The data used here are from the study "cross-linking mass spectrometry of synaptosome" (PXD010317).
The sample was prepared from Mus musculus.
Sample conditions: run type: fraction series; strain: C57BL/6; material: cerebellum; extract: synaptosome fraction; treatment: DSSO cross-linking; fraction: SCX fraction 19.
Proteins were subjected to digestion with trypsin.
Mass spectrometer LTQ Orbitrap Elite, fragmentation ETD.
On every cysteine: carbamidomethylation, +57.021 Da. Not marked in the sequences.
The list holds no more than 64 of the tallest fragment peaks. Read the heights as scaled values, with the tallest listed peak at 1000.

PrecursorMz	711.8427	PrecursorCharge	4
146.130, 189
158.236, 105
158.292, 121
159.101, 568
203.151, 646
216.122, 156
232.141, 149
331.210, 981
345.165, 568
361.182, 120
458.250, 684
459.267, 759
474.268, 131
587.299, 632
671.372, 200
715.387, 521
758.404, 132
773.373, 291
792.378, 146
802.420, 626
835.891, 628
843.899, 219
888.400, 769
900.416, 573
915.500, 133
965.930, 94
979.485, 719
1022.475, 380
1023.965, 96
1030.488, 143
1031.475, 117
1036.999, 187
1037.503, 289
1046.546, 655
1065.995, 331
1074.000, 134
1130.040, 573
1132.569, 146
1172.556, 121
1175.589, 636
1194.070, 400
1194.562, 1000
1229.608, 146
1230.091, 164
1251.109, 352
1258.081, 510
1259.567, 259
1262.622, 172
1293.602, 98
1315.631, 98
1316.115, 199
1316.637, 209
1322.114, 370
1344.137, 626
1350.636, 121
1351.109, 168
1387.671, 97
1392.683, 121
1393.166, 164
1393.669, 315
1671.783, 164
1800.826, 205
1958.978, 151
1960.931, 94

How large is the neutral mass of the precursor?
M = (m/z − 1.00728) × 4 = 2843.342 Da.

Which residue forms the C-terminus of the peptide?
That is arginine (R).

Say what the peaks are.
232.141 y2+, 361.182 y3+, 474.268 y4+, 159.101 z1+, 216.122 z2+, 345.165 z3+, 458.250 z4+, 587.299 z5+, 773.373 z6+, 888.400 z7+, 792.378 z14++, 835.891 z15++, 900.416 z16++, 965.930 z17++, 1022.475 z18++, 1065.995 z19++, 1258.081 z22++, 1322.114 z23++, 146.130 c1+, 203.151 c2+, 331.210 c3+, 459.267 c4+, 715.387 c6+, 802.420 c7+, 915.500 c8+, 1046.546 c9+, 1175.589 c10+, 1262.622 c11+, 1393.669 c12+, 979.485 c18++, 1036.999 c19++, 1130.040 c20++, 1194.562 c21++, 1251.109 c22++, 1315.631 c23++, 1344.137 c24++, 1671.783 z15+H+, 1800.826 z16+H+, 1037.503 c19++ isotope

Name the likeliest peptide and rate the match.
KGQQQQSLMESMQPGKPGDWELEGR
Reliability: 0.99

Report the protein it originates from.
Rho guanine nucleotide exchange factor 33 (Arhgef33, Q8BW86), residues 528 to 552.